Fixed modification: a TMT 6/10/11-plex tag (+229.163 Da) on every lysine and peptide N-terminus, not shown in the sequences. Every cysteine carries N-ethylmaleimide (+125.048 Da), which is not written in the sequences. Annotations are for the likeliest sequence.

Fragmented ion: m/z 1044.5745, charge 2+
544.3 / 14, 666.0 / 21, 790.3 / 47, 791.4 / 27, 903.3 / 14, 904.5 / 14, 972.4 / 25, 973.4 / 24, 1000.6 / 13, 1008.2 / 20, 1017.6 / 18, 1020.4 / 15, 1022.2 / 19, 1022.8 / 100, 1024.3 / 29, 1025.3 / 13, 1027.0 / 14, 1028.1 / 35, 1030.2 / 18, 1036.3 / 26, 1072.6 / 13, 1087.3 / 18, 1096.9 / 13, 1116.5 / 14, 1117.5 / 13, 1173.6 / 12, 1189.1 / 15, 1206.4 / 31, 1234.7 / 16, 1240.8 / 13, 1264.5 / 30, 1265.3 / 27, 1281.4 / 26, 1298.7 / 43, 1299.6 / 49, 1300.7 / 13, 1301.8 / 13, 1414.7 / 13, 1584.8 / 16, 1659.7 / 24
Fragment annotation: 972.4: y8, 1298.7: y11, 544.3: b3, 790.3: b5, 904.5: b6, 1017.6: b7, 1116.5: b8, 1584.8: b12, 1000.6: b7-NH3, 791.4: b5 isotope
Top hit: TVNMDNLVLQQVLESR (0.90)
Modified residues: only the fixed ones
Chemical formula: C86[13C]4H155N24[15N]O29S
Cleavages seen: 6 of 15
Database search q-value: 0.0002
Protein: Gasdermin-E (Gsdme, Q9Z2D3)
Residues: 136-151
Residues whose order the peaks leave open: T1-N3, M4-D5, L9-V12, L13-R16

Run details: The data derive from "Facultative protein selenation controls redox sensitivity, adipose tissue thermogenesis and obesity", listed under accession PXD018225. Sample species: Mus musculus. The digest was prepared with trypsin. Fragmentation: CID; instrument: LTQ Orbitrap Velos. Fragments were measured at unit resolution, so match them within 0.5 m/z.